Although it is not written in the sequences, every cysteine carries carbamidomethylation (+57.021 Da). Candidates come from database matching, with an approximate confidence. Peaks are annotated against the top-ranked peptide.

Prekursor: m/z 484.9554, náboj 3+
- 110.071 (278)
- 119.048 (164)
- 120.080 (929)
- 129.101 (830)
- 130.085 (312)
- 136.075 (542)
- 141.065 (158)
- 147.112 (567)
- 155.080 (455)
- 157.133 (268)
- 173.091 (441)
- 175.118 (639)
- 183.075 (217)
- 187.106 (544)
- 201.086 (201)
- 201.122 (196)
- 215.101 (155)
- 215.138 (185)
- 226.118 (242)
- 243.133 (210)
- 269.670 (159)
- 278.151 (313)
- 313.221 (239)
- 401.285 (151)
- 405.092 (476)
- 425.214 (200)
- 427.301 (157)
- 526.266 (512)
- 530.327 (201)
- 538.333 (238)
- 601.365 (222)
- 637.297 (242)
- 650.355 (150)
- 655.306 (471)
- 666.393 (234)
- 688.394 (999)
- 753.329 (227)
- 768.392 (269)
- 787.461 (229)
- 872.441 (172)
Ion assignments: y1 (175.118); y3 (401.285); y4 (530.327); y5 (601.365); y6 (688.394); y7 (787.461); b3 (313.221); b5 (538.333); b5 2+ (269.670); b6 (666.393); int(APQQ) (425.214)
Interpretation: KLAPQQVSAEILR (firm)
Theoretical neutral mass: 1451.8460 Da | Precursor error: -1.1 ppm | Bonds covered: 8 of 12 | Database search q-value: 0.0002 | Precursor neutral mass: 1451.844 Da | Stretches of unproven order: K1-A3, P4-Q5

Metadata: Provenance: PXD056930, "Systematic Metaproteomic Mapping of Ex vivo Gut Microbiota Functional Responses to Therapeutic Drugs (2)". The study tests how 312 therapeutic compounds affect the metaproteomes of six ex vivo cultured human gut microbiota, looking at functional redundancy and antimicrobial resistance proteins. This deposit holds two label-free runs from the drug-screen plates. Ex vivo fecal microbiota cultured with drugs; proteins trypsin-digested; label-free nanoLC-MS/MS on C18 tip column, 1 h gradient, Orbitrap Exploris 480, DDA top-15 HCD. Sample details: organism: human gut metagenome; material: feces (ex vivo cultured gut microbiota). Peptides were produced with trypsin as the protease. The mass spectrometer used was Orbitrap Exploris 480, with HCD as the fragmentation method.